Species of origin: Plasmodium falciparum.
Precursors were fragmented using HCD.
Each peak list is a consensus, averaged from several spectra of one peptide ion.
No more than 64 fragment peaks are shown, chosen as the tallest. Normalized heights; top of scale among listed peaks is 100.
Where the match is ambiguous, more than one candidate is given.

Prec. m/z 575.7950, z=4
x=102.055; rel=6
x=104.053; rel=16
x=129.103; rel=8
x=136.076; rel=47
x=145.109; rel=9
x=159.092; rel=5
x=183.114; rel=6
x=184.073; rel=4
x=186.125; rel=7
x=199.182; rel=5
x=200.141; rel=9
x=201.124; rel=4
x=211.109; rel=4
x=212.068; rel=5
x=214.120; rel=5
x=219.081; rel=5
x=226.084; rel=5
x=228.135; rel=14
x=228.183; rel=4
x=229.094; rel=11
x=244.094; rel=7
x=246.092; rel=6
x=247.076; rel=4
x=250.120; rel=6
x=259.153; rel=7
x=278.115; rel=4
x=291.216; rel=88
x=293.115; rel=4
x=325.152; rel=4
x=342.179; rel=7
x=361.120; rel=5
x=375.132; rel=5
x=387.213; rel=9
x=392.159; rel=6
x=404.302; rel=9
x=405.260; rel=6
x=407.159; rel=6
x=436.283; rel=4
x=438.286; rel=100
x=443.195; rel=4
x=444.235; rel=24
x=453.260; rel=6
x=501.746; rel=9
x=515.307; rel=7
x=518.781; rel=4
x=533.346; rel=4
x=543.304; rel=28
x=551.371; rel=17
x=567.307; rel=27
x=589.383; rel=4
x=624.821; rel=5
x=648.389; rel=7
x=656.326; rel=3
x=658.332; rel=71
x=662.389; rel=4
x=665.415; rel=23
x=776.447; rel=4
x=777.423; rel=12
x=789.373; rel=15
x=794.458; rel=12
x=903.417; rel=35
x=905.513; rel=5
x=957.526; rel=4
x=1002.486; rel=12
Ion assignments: 438.29 [y2]; 291.22 [y1]; 658.33 [b5]; 136.08 [immonium Y]; 903.42 [b7]; 543.30 [b4]; 444.24 [b3]; 665.42 [y4]; 551.37 [y3]; 104.05 [immonium M]; 789.37 [b6]; 228.14 [int LN]; 1002.49 [b8]; 794.46 [y5]; 229.09 [int NN]; 387.21 [b2]; 145.11 [intact tag]; 200.14 [int LN-CO]; 259.15 [b1]; 186.13 [int NV-CO]; 244.09 [int EN]; 342.18 [int LNN]; 648.39 [y4-NH3]; 515.31 [a4]; 246.09 [int MN]; 392.16 [int NNY]; 250.12 [int NY-CO]; 102.06 [immonium E]; 407.16 [int NYE]; 219.08 [int DM-CO]; 361.12 [int DMN]; 214.12 [int NV]; 226.08 [int EN-H2O]; 293.12 [int YE]; 247.08 [int DM]; 957.53 [y6]; 278.12 [int NY]; 776.45 [y5-H2O]
ID: [+144.1021]-NQGVDMNVLNNYENLFK[+144.1021] - almost certain
Mods: an iTRAQ 4-plex tag on the N-terminus and an iTRAQ 4-plex tag on K17; From protein: Merozoite surface protein 9 (MSP9, Q8I5D2); Location: 29-45; Organism: Plasmodium falciparum